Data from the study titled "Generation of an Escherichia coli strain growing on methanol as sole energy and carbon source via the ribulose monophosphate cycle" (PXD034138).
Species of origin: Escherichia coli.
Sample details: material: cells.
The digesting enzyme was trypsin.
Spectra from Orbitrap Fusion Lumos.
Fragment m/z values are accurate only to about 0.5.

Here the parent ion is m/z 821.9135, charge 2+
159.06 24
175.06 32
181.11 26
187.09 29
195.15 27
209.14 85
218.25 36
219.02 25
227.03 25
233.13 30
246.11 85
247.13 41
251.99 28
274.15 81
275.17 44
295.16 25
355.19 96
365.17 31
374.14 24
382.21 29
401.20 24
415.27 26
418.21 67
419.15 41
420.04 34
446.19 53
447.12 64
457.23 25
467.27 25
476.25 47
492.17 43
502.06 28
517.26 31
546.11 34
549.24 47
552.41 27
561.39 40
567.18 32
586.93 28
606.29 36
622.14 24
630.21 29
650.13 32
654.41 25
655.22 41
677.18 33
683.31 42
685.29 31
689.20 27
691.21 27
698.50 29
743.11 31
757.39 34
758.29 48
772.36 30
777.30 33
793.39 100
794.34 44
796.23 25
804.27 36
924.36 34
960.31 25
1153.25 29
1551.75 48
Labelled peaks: 218.25 [y2], 355.19 [y3], 492.17 [y4], 606.29 [y5], 549.24 [y9++], 685.29 [y12++], 274.15 [b2], 546.11 [b5], 683.31 [b6], 796.23 [b7], 924.36 [b8], 246.11 [a2], 159.06 [imm. W]
Rank 1: SWSQGHLQINHHAK (99%)
Chemical formula: C72H107N25O20
Monoisotopic mass: 1641.8124 Da
Precursor error: +0.0 ppm
Bonds covered: 9 of 13